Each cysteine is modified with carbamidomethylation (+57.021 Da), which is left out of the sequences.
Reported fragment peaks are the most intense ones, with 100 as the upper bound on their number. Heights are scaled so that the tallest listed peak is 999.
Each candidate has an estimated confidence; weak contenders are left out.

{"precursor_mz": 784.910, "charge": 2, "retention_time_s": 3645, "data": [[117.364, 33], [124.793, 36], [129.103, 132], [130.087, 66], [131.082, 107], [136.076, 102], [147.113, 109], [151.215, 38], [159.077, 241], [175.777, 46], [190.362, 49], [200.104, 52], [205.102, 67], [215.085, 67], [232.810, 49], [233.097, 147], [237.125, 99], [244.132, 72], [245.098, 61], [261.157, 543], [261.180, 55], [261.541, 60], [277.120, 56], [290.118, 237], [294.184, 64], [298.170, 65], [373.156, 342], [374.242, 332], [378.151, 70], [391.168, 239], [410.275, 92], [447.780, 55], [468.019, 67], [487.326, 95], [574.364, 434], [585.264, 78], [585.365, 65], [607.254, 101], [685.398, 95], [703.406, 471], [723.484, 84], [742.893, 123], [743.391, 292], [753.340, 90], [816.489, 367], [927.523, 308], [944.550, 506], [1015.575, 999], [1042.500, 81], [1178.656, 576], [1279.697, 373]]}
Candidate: SAMTYAQLESLINK
Reliability: 99%
Chemical formula: C68H113N17O23S; Monoisotopic mass: 1567.7916 Da; Intensity explained: 81%; Protein match: Nuclear pore glycoprotein p62 (NUP62, P37198); Protein's organism: Homo sapiens; Observed mass: 1567.805 Da; Order taken from the database: S1-A2
Peak identities: {"y(1)": 147.11, "y(2)": 261.16, "y(3)": 374.24, "y(4)": 487.33, "y(5)": 574.36, "y(6)": 703.41, "y(7)": 816.49, "y(8)": 944.55, "y(9)": 1015.58, "y(10)": 1178.66, "y(11)": 1279.70, "b(2)": 159.08, "b(3)": 290.12, "b(4)": 391.17, "b(7)": 753.34, "y(1)-H2O": 129.10, "y(1)-NH3": 130.09, "y(2)-NH3": 244.13, "y(6)-H2O": 685.40, "y(8)-NH3": 927.52, "b(4)-H2O": 373.16, "b(6)-H2O": 607.25, "a(2)": 131.08, "int. AQ": 200.10, "int. MT-CO": 205.10, "int. MT-H2O": 215.09, "int. MT": 233.10, "Imm-Y": 136.08}

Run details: Sample source (organism): Homo sapiens. Spectra were acquired by HCD fragmentation.